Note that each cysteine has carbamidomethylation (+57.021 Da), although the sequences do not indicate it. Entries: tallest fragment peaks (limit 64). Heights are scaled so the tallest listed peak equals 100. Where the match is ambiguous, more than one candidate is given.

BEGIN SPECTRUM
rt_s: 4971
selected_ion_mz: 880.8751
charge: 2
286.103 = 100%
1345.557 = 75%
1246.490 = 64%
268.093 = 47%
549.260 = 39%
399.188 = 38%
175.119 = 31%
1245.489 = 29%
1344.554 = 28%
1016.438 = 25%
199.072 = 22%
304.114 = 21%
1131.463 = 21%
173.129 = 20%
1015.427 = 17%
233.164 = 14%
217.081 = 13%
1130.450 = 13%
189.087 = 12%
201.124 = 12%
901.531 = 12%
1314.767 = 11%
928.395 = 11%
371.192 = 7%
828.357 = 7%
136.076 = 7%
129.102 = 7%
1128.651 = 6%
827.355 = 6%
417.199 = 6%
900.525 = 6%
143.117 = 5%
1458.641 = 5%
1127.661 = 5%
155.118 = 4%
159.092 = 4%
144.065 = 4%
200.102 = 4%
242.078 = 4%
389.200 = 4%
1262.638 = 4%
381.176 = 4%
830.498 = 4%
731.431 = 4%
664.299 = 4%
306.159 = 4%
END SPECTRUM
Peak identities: 175.119 -> y1 | 306.159 -> y2 | 549.260 -> y4 | 664.299 -> y5 | 827.355 -> y6 | 928.395 -> y7 | 1015.427 -> y8 | 1130.450 -> y9 | 1245.489 -> y10 | 1344.554 -> y11 | 217.081 -> b2 | 304.114 -> b3 | 417.199 -> b4 | 199.072 -> b2-H2O | 286.103 -> b3-H2O | 399.188 -> b4-H2O | 189.087 -> a2 | 389.200 -> a4 | 173.129 -> internal-SI-CO | 201.124 -> internal-SI | 136.076 -> imm Y | 159.092 -> imm W
Ranked matches:
#1 DTSIVDDSTYDGWMR [99%]
Modified residues: none
Elemental formula: C74H109N19O29S
Calculated monoisotopic mass: 1759.7359 Da
Backbone bonds with an ion: 12 of 14
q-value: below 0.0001

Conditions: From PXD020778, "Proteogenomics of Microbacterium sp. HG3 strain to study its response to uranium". Sample organism: Microbacterium sp. The sample: strain: HG3. Digest: trypsin. Instrument used: Q Exactive HF.